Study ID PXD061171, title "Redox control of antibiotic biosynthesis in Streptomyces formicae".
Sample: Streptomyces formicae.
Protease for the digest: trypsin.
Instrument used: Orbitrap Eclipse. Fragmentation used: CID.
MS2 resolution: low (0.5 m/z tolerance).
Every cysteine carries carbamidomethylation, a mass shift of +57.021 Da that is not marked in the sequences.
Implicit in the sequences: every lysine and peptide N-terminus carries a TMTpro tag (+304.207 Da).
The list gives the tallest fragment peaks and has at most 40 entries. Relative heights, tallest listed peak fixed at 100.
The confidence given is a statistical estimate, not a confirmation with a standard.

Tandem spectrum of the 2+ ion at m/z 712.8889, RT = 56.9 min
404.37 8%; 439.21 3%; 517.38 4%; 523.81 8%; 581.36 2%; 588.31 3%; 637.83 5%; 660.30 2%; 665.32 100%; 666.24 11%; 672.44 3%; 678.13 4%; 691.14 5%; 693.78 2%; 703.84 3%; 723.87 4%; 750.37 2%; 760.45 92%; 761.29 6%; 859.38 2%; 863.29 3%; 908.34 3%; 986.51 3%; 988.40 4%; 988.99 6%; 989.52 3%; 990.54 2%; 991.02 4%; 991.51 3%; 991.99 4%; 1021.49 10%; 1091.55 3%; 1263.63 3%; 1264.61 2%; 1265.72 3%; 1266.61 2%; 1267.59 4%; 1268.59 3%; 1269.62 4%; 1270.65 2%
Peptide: VIAGDPETYR (prob. 0.99)
Formula: C57[13C]7H102N14[15N]2O20; Theoretical neutral mass: 1423.7632 Da; Precursor error: +0.0 ppm; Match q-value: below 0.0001; Protein's organism: Streptomyces formicae; Precursor neutral mass: 1423.763 Da; Order not fixed by the main ion series: G4-D5, P6-E7, T8-R10
Ion assignments:
mz,ion
404.37,b1
439.21,y3
517.38,b2
588.31,b3
665.32,y5
666.24,y5 M+1
703.84,prec-H2O²⁺
760.45,b5
761.29,b5 M+1
908.34,y8
986.51,b7
1021.49,y9